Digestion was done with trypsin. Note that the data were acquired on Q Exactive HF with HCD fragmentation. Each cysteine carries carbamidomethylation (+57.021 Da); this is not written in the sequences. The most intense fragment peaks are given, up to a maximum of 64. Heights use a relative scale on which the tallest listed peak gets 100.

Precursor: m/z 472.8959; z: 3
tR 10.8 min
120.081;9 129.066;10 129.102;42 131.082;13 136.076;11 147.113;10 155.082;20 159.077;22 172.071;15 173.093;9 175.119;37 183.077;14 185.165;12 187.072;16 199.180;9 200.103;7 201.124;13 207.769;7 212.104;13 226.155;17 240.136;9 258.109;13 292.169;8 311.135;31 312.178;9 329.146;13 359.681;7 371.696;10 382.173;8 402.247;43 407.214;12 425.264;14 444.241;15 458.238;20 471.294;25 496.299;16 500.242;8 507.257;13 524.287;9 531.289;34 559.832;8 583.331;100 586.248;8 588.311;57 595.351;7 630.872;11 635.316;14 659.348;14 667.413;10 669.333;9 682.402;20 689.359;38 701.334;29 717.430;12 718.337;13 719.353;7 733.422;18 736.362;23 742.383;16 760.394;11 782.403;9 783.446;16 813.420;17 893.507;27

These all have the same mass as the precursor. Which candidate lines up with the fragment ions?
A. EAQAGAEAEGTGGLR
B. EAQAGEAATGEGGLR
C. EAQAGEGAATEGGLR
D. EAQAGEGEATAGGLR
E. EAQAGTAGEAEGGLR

(B)
Count of matched b and y ions: 5 for A, 8 for B, 5 for C, 4 for D and 4 for E.

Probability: 99%
Marked peaks: 588.311 [y6], 402.247 [y4], 689.359 [y7], 175.119 [y1], 531.289 [y5], 311.135 [b3-H2O], 813.420 [y9-H2O], 742.383 [y8-H2O], 635.316 [y14-H2O++], 183.077 [b2-H2O], 329.146 [b3], 258.109 [internal AGE], 407.214 [y9-H2O++], 760.394 [y8], 371.696 [y8-H2O++], 173.093 [a2], 382.173 [b4-H2O], 500.242 [y11-H2O++], 586.248 [b6]
Likely co-fragmented peptide: KGSSFQTVSALHR, charge 3, m/z 473.26; its peaks: 312.178 [y2], 425.264 [y3], 496.299 [y4], 507.257 [b5], 583.331 [y5], 682.402 [y6], 736.362 [b7], 783.446 [y7]